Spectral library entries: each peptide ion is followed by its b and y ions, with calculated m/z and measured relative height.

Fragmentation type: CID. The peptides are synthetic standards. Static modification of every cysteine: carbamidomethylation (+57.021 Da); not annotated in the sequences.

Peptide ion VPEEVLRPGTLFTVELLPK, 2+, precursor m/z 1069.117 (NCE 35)
-----
	326.171 15 (b3)
	357.250 44 (y3)
	455.214 89 (b4)
	470.334 80 (y4)
	489.274 31 (b9^2+)
	530.326 30 (y9^2+)
	554.282 55 (b5)
	596.340 20 (b11^2+)
	599.376 149 (y5)
	609.361 22 (y11^2+)
	667.366 53 (b6)
	669.874 60 (b12^2+)
	698.445 123 (y6)
	720.398 149 (b13^2+)
	735.938 46 (y13^2+)
	769.932 125 (b14^2+)
	792.480 47 (y14^2+)
	799.492 88 (y7)
	823.467 707 (b7)
	834.454 838 (b15^2+)
	842.014 626 (y15^2+)
	890.996 566 (b16^2+)
	906.535 324 (y16^2+)
	920.520 89 (b8)
	946.561 93 (y8)
	947.538 419 (b17^2+)
	971.056 103 (y17^2+)
	977.541 71 (b9)
	1019.583 196 (y18^2+)
	1078.589 48 (b10)
	1160.693 26 (y10)
	1191.673 116 (b11)
	1217.714 13 (y11)
	1314.767 257 (y12)
	1338.742 111 (b12)
	1439.789 144 (b13)
	1470.868 41 (y13)
	1538.858 131 (b14)
	1583.952 36 (y14)
	1667.900 183 (b15)
	1683.020 7 (y15)
	1780.984 186 (b16)
	1812.063 3 (y16)
	1894.068 1000 (b17)
	1991.121 10 (b18)
-----

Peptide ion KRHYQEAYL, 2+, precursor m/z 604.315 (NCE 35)
-----
	285.203 24 (b2)
	293.166 2 (b4^2+)
	295.165 67 (y2)
	357.196 6 (b5^2+)
	366.202 6 (y3)
	421.717 60 (b6^2+)
	422.262 60 (b3)
	457.236 242 (b7^2+)
	462.217 1 (y7^2+)
	495.245 11 (y4)
	538.767 1000 (b8^2+)
	585.326 47 (b4)
	623.304 7 (y5)
	713.384 77 (b5)
	786.367 9 (y6)
	842.427 60 (b6)
	913.464 128 (b7)
	923.426 39 (y7)
	1076.527 7 (b8)
	1079.527 11 (y8)
-----

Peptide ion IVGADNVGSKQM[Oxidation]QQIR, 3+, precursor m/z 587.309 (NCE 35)
-----
	175.119 10 (y1)
	213.160 860 (b2)
	270.181 84 (b3)
	288.203 19 (y2)
	341.218 82 (b4)
	346.181 9 (y5^2+)
	410.211 43 (y6^2+)
	416.262 28 (y3)
	456.245 74 (b5)
	471.256 4 (b10^2+)
	474.258 54 (y7^2+)
	517.774 91 (y8^2+)
	535.285 24 (b11^2+)
	544.320 79 (y4)
	546.285 1000 (y9^2+)
	570.288 26 (b6)
	595.819 171 (y10^2+)
	608.803 34 (b12^2+)
	652.841 308 (y11^2+)
	669.357 125 (b7)
	672.832 20 (b13^2+)
	691.356 40 (y5)
	710.354 625 (y12^2+)
	726.378 15 (b8)
	736.862 38 (b14^2+)
	745.873 260 (y13^2+)
	774.383 555 (y14^2+)
	793.404 64 (b15^2+)
	813.410 15 (b9)
	819.414 35 (y6)
	823.918 959 (y15^2+)
	941.505 18 (b10)
	947.509 4 (y7)
	1034.541 6 (y8)
	1069.564 3 (b11)
	1091.563 14 (y9)
-----

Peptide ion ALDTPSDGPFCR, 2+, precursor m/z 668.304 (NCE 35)
-----
	300.155 66 (b3)
	335.150 36 (y2)
	401.203 317 (b4)
	419.679 3 (y7^2+)
	468.206 262 (y8^2+)
	482.218 5 (y3)
	498.256 13 (b5)
	518.729 188 (y9^2+)
	576.243 77 (y10^2+)
	579.271 68 (y4)
	585.288 26 (b6)
	632.785 18 (y11^2+)
	636.292 255 (y5)
	700.315 117 (b7)
	751.319 74 (y6)
	757.336 29 (b8)
	838.351 58 (y7)
	854.389 3 (b9)
	935.404 1000 (y8)
	1001.457 24 (b10)
	1036.452 99 (y9)
	1151.479 137 (y10)
	1161.488 26 (b11)
-----

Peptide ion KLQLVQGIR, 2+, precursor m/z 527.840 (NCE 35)
-----
	175.119 91 (y1)
	237.145 5 (y4^2+)
	242.168 205 (b4^2+)
	242.186 205 (b2)
	288.203 55 (y2)
	343.221 7 (y6^2+)
	345.224 152 (y3)
	370.245 101 (b3)
	384.242 18 (b7^2+)
	407.251 32 (y7^2+)
	463.793 92 (y8^2+)
	473.283 334 (y4)
	483.329 121 (b4)
	572.352 429 (y5)
	582.397 136 (b5)
	685.436 623 (y6)
	710.456 69 (b6)
	767.477 38 (b7)
	813.494 1000 (y7)
	880.561 117 (b8)
	926.578 747 (y8)
-----

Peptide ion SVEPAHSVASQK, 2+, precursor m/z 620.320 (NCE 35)
-----
	187.108 64 (b2)
	275.171 24 (y2)
	310.174 2 (y6^2+)
	311.153 1 (b6^2+)
	316.150 70 (b3)
	362.203 80 (y3)
	378.704 103 (y7^2+)
	413.203 6 (b4)
	414.222 41 (y8^2+)
	433.241 114 (y4)
	439.722 6 (b9^2+)
	462.749 1000 (y9^2+)
	483.238 13 (b10^2+)
	484.240 27 (b5)
	527.270 263 (y10^2+)
	532.309 57 (y5)
	547.267 37 (b11^2+)
	576.804 25 (y11^2+)
	708.331 20 (b7)
	756.400 118 (y7)
	807.400 57 (b8)
	827.437 53 (y8)
	878.437 71 (b9)
	924.490 719 (y9)
	965.469 49 (b10)
	1053.532 101 (y10)
	1093.527 71 (b11)
-----

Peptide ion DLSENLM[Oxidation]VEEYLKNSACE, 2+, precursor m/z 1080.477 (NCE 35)
-----
	308.091 79 (y2)
	316.150 3 (b3)
	379.128 48 (y3)
	445.193 6 (b4)
	466.160 43 (y4)
	557.248 19 (y9^2+)
	559.236 25 (b5)
	580.203 117 (y5)
	671.303 27 (y11^2+)
	672.320 110 (b6)
	708.298 1000 (y6)
	744.821 17 (y12^2+)
	801.363 79 (y13^2+)
	819.355 134 (b7)
	821.382 482 (y7)
	847.901 25 (b14^2+)
	858.384 35 (y14^2+)
	891.417 96 (b15^2+)
	918.424 291 (b8)
	922.906 64 (y15^2+)
	926.935 101 (b16^2+)
	966.422 314 (y16^2+)
	984.445 562 (y8)
	1006.951 358 (b17^2+)
	1022.964 134 (y17^2+)
	1047.466 233 (b9)
	1113.488 380 (y9)
	1176.509 195 (b10)
	1242.531 624 (y10)
	1339.572 327 (b11)
	1341.599 334 (y11)
	1452.656 542 (b12)
	1488.635 241 (y12)
	1580.751 98 (b13)
	1601.719 97 (y13)
	1694.794 103 (b14)
	1715.761 76 (y14)
	1781.826 142 (b15)
	1844.804 7 (y15)
	1852.863 500 (b16)
	1931.836 4 (y16)
-----